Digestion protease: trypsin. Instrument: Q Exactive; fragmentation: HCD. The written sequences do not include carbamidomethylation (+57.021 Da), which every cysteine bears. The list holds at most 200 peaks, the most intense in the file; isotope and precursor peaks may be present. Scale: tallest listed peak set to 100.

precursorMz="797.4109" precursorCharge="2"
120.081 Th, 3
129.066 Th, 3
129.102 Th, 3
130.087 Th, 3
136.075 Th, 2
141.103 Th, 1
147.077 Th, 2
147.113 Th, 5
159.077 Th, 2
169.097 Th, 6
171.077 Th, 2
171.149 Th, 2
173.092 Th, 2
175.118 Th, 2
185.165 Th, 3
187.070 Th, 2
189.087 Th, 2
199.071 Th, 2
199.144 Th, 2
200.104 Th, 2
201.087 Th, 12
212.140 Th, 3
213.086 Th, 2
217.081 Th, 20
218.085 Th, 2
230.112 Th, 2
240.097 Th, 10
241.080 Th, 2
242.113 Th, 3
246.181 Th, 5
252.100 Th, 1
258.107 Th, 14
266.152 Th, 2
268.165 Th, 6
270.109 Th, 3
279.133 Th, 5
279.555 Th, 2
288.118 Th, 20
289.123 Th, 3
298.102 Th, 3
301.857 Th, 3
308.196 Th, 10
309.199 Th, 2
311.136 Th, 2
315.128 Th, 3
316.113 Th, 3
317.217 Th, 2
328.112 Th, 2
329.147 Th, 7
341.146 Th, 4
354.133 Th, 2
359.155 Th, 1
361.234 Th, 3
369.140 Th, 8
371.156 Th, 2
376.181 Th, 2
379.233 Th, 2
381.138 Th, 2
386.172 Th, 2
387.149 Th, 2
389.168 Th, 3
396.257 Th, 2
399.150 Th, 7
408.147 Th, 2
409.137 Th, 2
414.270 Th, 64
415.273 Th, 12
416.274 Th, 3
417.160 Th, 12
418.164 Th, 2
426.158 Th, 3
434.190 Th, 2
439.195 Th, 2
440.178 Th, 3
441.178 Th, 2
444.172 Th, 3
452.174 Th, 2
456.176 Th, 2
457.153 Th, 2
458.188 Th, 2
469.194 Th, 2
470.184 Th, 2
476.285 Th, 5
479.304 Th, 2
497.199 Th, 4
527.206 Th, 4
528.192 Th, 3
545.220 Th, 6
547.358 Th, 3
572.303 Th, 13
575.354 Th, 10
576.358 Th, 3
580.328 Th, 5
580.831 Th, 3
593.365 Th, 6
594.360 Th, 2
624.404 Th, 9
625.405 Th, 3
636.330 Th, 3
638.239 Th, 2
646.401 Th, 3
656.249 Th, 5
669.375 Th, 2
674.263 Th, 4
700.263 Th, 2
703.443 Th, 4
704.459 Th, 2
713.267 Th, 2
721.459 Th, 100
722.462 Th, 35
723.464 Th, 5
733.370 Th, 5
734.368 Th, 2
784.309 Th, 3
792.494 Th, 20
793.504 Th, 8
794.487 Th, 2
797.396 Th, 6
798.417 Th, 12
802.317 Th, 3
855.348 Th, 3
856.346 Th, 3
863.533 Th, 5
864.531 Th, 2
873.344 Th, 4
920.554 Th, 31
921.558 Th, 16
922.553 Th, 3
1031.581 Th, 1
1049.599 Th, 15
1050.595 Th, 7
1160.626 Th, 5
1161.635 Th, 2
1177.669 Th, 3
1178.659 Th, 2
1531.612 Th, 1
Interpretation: TDAEQEGAAPPLPAVK
Assignment confidence: very high
Theoretical neutral mass: 1592.8046 Da; Mass error: +1.7 ppm; Cleavages seen: 13 of 15; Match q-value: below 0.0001; Order not shown by the fragments: T1-D2, P11-L12
Ions assigned:
129.07	int GA
129.10	y1-H2O
130.09	y1-NH3
141.10	int AP-CO
147.11	y1
159.08	int DA-CO
169.10	int AP
173.09	int AE-CO
187.07	int DA
189.09	a2
199.07	b2-H2O
200.10	int GAA
201.09	int AE
217.08	b2
218.09	b2 isotope
230.11	int EQ-CO
240.10	int EQ-H2O
246.18	y2
258.11	int EQ
266.15	int APP
268.17	int PAV
270.11	b3-H2O
288.12	b3
289.12	b3 isotope
298.10	int DAE-H2O
308.20	int PPL
309.20	int PPL isotope
311.14	int AEQ-H2O
315.13	int QEG
316.11	int DAE
317.22	y3
329.15	int AEQ
369.14	int EQE-H2O
379.23	int APPL
387.15	int EQE
389.17	a4
396.26	y4-H2O
399.15	b4-H2O
414.27	y4
415.27	y4 isotope
416.27	y4 2nd isotope
417.16	b4
418.16	b4 isotope
444.17	int DAEQ
458.19	int AEQE
476.29	int PPLPA
527.21	b5-H2O
528.19	b5-NH3
545.22	b5
575.35	int PPLPAV
576.36	int PPLPAV isotope
580.33	y12-H2O 2+
580.83	y12-H2O 2+ isotope
624.40	y6
625.41	y6 isotope
656.25	b6-H2O
674.26	b6
713.27	b7-H2O
721.46	y7
722.46	y7 isotope
723.46	y7 2nd isotope
784.31	b8-H2O
792.49	y8
793.50	y8 isotope
802.32	b8
855.35	b9-H2O
856.35	b9-H2O isotope
863.53	y9
864.53	y9 isotope
920.55	y10
921.56	y10 isotope
922.55	y10 2nd isotope
1031.58	y11-H2O
1049.60	y11
1050.60	y11 isotope
1160.63	y12-NH3
1161.64	y12-NH3 isotope